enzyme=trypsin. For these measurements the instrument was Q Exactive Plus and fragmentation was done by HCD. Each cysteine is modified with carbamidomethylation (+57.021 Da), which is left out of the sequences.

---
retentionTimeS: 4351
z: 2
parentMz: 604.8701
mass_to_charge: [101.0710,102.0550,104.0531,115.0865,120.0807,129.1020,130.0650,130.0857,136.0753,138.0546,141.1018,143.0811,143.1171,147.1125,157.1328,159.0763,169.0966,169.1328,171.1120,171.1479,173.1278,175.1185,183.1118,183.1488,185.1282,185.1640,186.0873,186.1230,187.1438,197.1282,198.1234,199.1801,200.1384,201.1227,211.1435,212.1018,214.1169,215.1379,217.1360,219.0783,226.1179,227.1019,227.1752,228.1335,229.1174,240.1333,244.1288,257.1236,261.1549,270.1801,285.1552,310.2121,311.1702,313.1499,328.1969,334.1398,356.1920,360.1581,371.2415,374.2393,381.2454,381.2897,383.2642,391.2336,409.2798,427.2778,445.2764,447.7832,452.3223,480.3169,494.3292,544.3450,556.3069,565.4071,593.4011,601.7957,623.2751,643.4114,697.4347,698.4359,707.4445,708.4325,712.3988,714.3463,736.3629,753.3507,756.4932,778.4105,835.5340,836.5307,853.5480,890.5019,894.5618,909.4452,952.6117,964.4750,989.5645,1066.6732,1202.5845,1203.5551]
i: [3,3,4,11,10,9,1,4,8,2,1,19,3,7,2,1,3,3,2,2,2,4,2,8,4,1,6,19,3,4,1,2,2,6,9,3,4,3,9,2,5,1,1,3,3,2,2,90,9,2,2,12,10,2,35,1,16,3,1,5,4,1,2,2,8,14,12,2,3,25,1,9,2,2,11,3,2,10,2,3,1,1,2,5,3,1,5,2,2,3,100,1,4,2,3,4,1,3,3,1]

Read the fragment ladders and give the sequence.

The precursor sits at m/z 604.8701 with charge 2+, so the neutral mass is 1207.726 Da.

Stepping through the y ions from the C-terminus, beginning from water plus a proton (19.018):
y1 147.1125: +128.0947 = K
y2 261.1549: +114.0424 = N
y3 374.2393: +113.0844 = L/I
y4 445.2764: +71.0371 = A
y5 544.3450: +99.0686 = V
y6 643.4114: +99.0664 = V
y7 756.4932: +113.0818 = L/I
y8 853.5480: +97.0548 = P
y9 952.6117: +99.0637 = V
The whole peptide (MH+) lies 256.12 above the last y ion, matching a gap consistent with Q + Q

b ladder as read from the N-terminus, with a proton (1.007) as the base:
b2 143.0811: +142.0738 = a gap consistent with A + A
b3 257.1236: +114.0425 = N
b4 356.1920: +99.0684 = V

Reading, N- to C-terminus: [142.0738]NVPLVVALNK (unresolved stretches are given as masses). L is written for L/I.

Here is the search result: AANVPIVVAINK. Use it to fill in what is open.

Gap 142.0738 -> AA (142.074)
Calculated mass 1207.729 Da; observed 1207.726 Da.

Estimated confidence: 99%
Peak assignments:
mz,ion
115.0865,a2
129.1020,y1-H2O
130.0857,y1-NH3
143.0811,b2
143.1171,VA-CO internal
147.1125,y1
157.1328,AI-CO internal
169.1328,VP-CO internal
171.1120,VA internal
183.1488,PI-CO internal
185.1282,AI internal
186.0873,AN internal
186.1230,NV-CO internal
197.1282,VP internal
200.1384,IN-CO internal
211.1435,PI internal
214.1169,NV internal
228.1335,IN internal
244.1288,y2-NH3
257.1236,b3
261.1549,y2
270.1801,VVA internal
285.1552,ANV internal
310.2121,VPI internal
311.1702,NVP internal
328.1969,a4
356.1920,b4
374.2393,y3
383.2642,IVVA internal
409.2798,VPIV internal
427.2778,y8^2+
445.2764,y4
480.3169,PIVVA internal
544.3450,y5
593.4011,PIVVAI internal
643.4114,y6
756.4932,y7
853.5480,y8
952.6117,y9